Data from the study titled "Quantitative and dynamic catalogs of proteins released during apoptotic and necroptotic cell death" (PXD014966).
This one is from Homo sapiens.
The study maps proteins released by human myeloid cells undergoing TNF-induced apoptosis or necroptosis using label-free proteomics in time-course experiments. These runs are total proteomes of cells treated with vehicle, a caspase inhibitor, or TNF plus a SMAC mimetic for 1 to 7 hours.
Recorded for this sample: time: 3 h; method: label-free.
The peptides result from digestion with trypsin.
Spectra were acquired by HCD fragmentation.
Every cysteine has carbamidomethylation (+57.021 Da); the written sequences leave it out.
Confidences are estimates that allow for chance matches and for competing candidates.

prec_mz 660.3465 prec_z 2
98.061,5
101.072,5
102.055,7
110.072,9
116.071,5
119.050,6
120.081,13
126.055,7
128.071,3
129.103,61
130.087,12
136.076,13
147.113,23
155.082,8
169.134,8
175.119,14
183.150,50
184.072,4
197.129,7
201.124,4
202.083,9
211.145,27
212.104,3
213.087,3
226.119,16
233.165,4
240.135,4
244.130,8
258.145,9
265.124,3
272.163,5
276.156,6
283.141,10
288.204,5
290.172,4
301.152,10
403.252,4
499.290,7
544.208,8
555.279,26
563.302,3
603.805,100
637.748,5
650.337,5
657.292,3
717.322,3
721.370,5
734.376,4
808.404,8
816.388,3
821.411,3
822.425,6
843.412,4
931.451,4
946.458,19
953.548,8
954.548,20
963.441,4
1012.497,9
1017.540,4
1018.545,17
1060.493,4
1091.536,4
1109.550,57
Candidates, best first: {"LPPGFSASSTVEK": 0.99}
Modifications: none; Chemical formula: C59H94N14O20; Monoisotopic mass: 1318.6769 Da; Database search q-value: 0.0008; Organism: Homo sapiens; Observed mass: 1318.678 Da
Marked peaks: 102.055: immonium E | 120.081: immonium F | 129.103: y1-H2O | 130.087: y1-NH3 | 147.113: y1 | 155.082: int PG | 183.150: a2 | 201.124: int TV | 211.145: b2 | 258.145: y2-H2O | 276.156: y2 | 555.279: y11^2+ | 563.302: y5 | 603.805: y12^2+ | 650.337: y6 | 721.370: y7 | 808.404: y8 | 1012.497: y10 | 1091.536: y11-H2O | 1109.550: y11